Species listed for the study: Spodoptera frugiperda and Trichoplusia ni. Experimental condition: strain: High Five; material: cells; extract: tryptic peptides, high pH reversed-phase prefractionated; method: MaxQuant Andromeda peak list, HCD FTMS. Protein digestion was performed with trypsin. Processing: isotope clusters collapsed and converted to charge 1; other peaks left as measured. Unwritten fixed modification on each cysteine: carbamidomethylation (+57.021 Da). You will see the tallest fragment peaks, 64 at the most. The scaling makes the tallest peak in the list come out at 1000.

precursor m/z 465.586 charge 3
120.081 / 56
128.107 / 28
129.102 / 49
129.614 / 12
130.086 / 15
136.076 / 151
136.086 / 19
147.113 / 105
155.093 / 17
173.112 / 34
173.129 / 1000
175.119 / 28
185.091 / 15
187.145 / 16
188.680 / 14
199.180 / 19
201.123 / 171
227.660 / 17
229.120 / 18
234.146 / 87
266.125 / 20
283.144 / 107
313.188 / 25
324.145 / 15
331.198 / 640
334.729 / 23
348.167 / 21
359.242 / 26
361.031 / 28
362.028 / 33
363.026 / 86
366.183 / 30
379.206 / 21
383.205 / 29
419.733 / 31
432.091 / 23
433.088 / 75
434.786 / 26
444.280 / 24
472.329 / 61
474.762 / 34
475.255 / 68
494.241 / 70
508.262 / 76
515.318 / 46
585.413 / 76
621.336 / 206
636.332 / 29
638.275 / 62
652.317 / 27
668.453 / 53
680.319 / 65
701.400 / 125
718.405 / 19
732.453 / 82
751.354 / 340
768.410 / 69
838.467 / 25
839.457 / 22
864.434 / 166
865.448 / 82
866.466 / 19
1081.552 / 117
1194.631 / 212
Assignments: y1-18 (129.10), y1-17 (130.09), y1 (147.11), a2 (173.13), internal-PS (185.09), b2 (201.12), internal-LD (229.12), y2 (234.15), internal-QH (266.13), y3-18 (313.19), internal-HW (324.15), y3 (331.20), y7(2+) (419.73), y4 (444.28), y8-18(2+) (474.76), y8-17(2+) (475.26), internal-LDQH (494.24), y5 (515.32), y6 (701.40), y7 (838.47), y9 (1081.55), y10 (1194.63)
Likeliest peptide: SLLDQHWAIPSK
Probability correct: 99%
Matched intensity: 55%
Observed mass: 1393.736 Da
Stretches of unproven order: S1-L2, D4-Q5